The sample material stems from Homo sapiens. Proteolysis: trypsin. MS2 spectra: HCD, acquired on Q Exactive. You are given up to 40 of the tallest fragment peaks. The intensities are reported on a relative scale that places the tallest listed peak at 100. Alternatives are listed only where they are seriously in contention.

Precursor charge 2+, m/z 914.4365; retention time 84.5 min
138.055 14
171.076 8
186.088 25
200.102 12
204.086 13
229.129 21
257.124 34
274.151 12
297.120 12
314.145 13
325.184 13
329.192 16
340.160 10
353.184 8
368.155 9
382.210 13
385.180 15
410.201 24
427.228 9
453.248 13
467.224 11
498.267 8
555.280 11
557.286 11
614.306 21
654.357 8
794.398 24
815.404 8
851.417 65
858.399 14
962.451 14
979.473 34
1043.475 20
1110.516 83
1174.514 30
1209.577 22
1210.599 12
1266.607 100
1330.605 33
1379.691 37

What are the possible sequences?
1) AGGAQLGVMQGPM[Oxidation]GPMGPR (99%)

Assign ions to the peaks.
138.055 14 none
171.076 8 none
186.088 25 b3
200.102 12 none
204.086 13 none
229.129 21 a4
257.124 34 b4
274.151 12 none
297.120 12 none
314.145 13 internal-GGAQ
325.184 13 none
329.192 16 y3
340.160 10 none
353.184 8 none
368.155 9 b5-NH3
382.210 13 none
385.180 15 b5
410.201 24 none
427.228 9 none
453.248 13 none
467.224 11 none
498.267 8 b6
555.280 11 none
557.286 11 y5
614.306 21 y6
654.357 8 b8
794.398 24 y8-CH4SO
815.404 8 none
851.417 65 y9-CH4SO
858.399 14 y8
962.451 14 none
979.473 34 y10-CH4SO
1043.475 20 y10
1110.516 83 y11-CH4SO
1174.514 30 y11
1209.577 22 y12-CH4SO
1210.599 12 none
1266.607 100 y13-CH4SO
1330.605 33 y13
1379.691 37 y14-CH4SO

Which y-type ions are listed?
y3, y5, y6, y8, y10, y11 and y13.

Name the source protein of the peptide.
Collagen alpha-1(II) chain (COL2A1, P02458), residues 191 to 209.

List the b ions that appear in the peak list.
b3, b4, b5, b6 and b8.

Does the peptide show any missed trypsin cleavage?
Zero missed sites.